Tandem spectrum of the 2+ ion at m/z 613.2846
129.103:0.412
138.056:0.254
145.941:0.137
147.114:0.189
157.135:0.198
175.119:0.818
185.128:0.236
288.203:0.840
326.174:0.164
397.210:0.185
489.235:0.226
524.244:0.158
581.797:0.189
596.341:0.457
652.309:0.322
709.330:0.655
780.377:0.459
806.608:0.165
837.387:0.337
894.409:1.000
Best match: LAM[Oxidation]GGAGGASFDR - confident, 99%
PTMs: oxidation on M3 | Intensity explained: 57% | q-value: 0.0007 | Source protein: Heterogeneous nuclear ribonucleoprotein M (Hnrnpm, Q9D0E1) | Taxon: Mus musculus | Precursor neutral mass: 1224.555 Da | Specificity: one end was not made by the enzyme
What each peak is: 157.135 [a2], 175.119 [y1], 185.128 [b2], 524.244 [y4], 652.309 [y6], 709.330 [y7], 780.377 [y8], 837.387 [y9], 894.409 [y10]

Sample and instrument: Organism(s): Mus musculus. Cleaved with trypsin. Run on Orbitrap Exploris 480, fragmented with HCD.